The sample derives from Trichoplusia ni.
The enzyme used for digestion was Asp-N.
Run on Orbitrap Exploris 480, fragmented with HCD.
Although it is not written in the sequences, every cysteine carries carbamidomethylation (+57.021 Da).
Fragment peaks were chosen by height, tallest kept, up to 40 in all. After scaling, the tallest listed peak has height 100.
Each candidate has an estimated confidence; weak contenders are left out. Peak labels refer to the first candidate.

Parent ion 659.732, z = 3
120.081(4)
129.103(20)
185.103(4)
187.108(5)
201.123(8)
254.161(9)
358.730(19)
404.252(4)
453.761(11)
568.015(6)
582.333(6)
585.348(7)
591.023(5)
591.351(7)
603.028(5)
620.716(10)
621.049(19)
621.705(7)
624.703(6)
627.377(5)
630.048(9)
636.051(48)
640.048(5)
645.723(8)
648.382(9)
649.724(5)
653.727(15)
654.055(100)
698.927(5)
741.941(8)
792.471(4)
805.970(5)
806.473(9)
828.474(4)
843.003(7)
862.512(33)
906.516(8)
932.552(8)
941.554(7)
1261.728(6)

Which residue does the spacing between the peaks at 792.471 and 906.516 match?
The match is asparagine (N): gap 114.045, residue mass 114.043.

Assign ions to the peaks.
internal SV: 187.108
b2+: 254.161
y6++: 358.730
y4+: 404.252
b8++: 453.761
b5+: 582.333
y16+++: 627.377
p-H2O+++: 653.727
p-NH3+++: 654.055
y13++: 741.941
b7+: 792.471
y14++: 805.970
y14++ isotope: 806.473
y7-NH3+: 828.474
b14-NH3++: 843.003
y15++: 862.512
b8+: 906.516
y8-NH3+: 941.554
b11+: 1261.728

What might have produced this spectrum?
PRLQSPLNILERRKSVA [confident, 99%]